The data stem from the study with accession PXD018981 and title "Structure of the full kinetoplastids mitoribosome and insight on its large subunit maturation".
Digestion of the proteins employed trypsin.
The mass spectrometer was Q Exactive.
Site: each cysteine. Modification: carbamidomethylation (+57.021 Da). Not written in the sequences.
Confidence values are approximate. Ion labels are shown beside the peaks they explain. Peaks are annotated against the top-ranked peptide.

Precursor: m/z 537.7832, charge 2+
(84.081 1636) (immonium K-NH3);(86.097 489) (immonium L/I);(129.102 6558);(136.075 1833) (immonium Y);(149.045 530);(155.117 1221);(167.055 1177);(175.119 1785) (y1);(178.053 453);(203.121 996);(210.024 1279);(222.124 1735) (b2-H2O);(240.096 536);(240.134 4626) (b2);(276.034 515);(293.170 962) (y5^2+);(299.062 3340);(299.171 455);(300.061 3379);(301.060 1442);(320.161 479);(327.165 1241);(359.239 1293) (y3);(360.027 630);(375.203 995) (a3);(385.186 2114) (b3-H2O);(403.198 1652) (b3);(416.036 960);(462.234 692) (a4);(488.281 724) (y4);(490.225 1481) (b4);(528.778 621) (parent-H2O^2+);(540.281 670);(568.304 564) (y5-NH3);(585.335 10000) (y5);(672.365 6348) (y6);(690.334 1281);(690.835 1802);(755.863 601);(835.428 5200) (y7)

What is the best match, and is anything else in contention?
(pyro)-QKYSPEALR, 99%